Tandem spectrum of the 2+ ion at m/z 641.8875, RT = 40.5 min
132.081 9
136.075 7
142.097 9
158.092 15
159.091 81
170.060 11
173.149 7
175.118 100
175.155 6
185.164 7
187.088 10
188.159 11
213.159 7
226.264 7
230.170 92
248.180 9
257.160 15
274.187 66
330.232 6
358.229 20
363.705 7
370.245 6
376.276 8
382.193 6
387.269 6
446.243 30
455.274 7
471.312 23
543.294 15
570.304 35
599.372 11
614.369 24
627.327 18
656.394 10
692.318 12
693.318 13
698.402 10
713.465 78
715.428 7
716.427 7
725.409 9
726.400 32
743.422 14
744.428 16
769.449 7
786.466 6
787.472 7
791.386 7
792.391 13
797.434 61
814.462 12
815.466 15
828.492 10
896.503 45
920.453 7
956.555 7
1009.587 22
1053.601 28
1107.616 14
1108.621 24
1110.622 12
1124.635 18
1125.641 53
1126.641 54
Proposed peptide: [TMT6plex]-PQDGVAVLVR
Estimated probability: 99%
Formula: C54[13C]4H100N15[15N]O16
Share of listed intensity explained: 47%
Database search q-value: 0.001
Observed mass: 1281.760 Da
Stretches of unproven order: none
Peaks accounted for: 175.118 (y1), 274.187 (y2), 387.269 (y3), 713.465 (y7), 828.492 (y8), 956.555 (y9), 570.304 (b3), 627.327 (b4), 726.400 (b5), 797.434 (b6), 896.503 (b7), 1009.587 (b8), 158.092 (y1-17), 257.160 (y2-17), 370.245 (y3-17), 698.402 (a5), 230.170 (cleaved tag)

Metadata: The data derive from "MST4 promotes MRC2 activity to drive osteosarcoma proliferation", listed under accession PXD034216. Organism: Homo sapiens. Conditions of this sample: strain: SaOS-2; material: osteosarcoma cells; tmt mix: MST4 overexpression and empty vector control, three replicates each. Digestion enzyme: trypsin. For these measurements the instrument was Orbitrap Fusion and fragmentation was done by HCD.